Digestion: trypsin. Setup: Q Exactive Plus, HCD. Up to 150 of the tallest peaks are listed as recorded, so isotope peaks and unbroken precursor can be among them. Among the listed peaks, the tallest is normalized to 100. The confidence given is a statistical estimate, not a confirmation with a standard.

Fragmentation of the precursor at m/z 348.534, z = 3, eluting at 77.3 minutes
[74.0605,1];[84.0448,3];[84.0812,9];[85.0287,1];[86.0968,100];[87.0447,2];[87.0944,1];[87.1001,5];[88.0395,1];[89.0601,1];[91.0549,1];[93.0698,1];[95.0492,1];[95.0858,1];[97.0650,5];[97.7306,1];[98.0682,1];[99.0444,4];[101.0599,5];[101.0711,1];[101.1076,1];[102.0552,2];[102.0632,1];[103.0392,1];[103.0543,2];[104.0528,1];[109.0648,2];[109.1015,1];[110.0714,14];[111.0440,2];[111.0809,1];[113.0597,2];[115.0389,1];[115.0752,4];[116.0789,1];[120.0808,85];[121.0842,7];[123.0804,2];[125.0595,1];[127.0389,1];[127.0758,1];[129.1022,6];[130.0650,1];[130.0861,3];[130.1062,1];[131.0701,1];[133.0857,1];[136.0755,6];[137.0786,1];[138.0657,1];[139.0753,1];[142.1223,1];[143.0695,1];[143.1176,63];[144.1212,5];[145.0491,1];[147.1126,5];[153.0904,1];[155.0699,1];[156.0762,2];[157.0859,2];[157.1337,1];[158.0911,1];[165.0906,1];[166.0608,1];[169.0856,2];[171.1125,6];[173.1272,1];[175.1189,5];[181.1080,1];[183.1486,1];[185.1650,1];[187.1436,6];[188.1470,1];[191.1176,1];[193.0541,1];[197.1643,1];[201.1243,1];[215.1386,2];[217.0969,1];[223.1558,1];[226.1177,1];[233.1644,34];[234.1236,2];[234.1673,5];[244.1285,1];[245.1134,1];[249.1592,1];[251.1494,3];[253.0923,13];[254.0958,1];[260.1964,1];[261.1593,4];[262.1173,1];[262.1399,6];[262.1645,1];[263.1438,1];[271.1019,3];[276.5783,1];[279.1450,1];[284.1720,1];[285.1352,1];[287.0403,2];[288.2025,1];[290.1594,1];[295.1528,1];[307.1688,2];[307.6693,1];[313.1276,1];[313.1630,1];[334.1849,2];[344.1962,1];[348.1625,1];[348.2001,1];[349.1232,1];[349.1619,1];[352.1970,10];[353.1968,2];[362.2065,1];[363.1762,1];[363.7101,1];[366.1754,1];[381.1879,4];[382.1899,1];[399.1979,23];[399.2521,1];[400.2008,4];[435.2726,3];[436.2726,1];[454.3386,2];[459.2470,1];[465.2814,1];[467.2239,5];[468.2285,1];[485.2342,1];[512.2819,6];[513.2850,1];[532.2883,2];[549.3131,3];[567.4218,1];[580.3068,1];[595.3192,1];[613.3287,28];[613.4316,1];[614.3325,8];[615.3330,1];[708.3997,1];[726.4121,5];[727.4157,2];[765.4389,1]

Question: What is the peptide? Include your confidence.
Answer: GLFITIHDK, firm

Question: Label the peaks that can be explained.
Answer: y1++ = 74.0605, immonium K-NH3 = 84.0812, immonium L/I = 86.0968, immonium L/I isotope = 87.1001, immonium D = 88.0395, immonium K = 101.1076, immonium H = 110.0714, immonium F = 120.0808, immonium F isotope = 121.0842, y1-H2O+ = 129.1022, y1-NH3+ = 130.0861, y1-H2O+ isotope = 130.1062, a2+ = 143.1176, a2+ isotope = 144.1212, y1+ = 147.1126, b2+ = 171.1125, int. IT-CO = 187.1436, int. IT-CO isotope = 188.1470, int. IT = 215.1386, int. IH-CO = 223.1558, int. LF-CO = 233.1644, int. LF-CO isotope = 234.1673, y2-H2O+ = 244.1285, y2-NH3+ = 245.1134, int. IH = 251.1494, int. HD = 253.0923, int. HD isotope = 254.0958, int. LF = 261.1593, y2+ = 262.1399, int. LF isotope = 262.1645, y2+ isotope = 263.1438, y5++ = 307.1688, y5++ isotope = 307.6693, int. TIH-H2O = 334.1849, int. FIT-H2O = 344.1962, int. TIH = 352.1970, int. TIH isotope = 353.1968, int. FIT = 362.2065, y6++ = 363.7101, int. IHD = 366.1754, y3-H2O+ = 381.1879, y3-H2O+ isotope = 382.1899, y3+ = 399.1979, y3+ isotope = 400.2008, int. ITIH = 465.2814, int. TIHD = 467.2239, int. TIHD isotope = 468.2285, y4+ = 512.2819, y4+ isotope = 513.2850, y5-H2O+ = 595.3192, y5+ = 613.3287, y5+ isotope = 614.3325, y5+ 2nd isotope = 615.3330, y6-H2O+ = 708.3997, y6+ = 726.4121, y6+ isotope = 727.4157

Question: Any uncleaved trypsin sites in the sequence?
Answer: None present.